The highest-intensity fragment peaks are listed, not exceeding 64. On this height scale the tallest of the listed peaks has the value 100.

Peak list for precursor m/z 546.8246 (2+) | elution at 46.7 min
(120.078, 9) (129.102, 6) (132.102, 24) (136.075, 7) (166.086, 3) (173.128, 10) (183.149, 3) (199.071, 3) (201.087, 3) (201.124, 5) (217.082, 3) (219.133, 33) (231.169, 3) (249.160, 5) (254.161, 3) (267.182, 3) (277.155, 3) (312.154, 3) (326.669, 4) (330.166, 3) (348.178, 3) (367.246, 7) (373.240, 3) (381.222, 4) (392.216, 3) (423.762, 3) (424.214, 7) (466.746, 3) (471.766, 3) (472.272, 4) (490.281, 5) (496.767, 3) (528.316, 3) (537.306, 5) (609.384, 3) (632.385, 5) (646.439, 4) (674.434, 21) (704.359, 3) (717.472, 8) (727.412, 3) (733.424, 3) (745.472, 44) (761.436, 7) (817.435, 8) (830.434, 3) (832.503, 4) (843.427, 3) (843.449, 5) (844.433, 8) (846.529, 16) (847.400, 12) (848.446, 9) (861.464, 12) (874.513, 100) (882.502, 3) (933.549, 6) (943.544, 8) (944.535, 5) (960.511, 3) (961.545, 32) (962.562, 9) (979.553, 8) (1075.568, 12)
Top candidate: LPRPPLAESI (high, 99%)
Modifications: none
Formula: C50H85N13O14
Calculated monoisotopic mass: 1091.6339 Da
Bonds covered: 7 of 9
From protein: DNA polymerase epsilon subunit 2 (POLE2, P56282)
Residues: 376-385
Organism: Homo sapiens
Order taken from the database: P4-L6
Annotated peaks: 132.102 y1; 183.149 a2; 199.071 int(ES-18); 201.087 int(AE); 201.124 y2-18; 217.082 int(ES); 219.133 y2; 254.161 int(PR); 330.166 y3-18; 348.178 y3; 367.246 b3; 373.240 b7^2; 472.272 b9-18^2; 490.281 y9^2; 632.385 int(PRPPLA); 646.439 a6; 674.434 b6; 717.472 a7; 745.472 b7; 874.513 b8; 882.502 y8; 933.549 a9; 961.545 b9; 979.553 y9

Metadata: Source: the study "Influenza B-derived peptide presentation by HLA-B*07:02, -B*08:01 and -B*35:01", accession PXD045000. The biological source of the sample is Homo sapiens. Sample conditions: strain: C1R.B*07:02; material: B-lymphoblastoid cells; genotype: transfected with HLA-B*07:02; treatment: uninfected; extract: HLA class I peptides immunopurified with W6/32 antibody; fraction: pool 1. Proteolytic digestion was not part of the sample preparation. For these measurements the instrument was Q Exactive.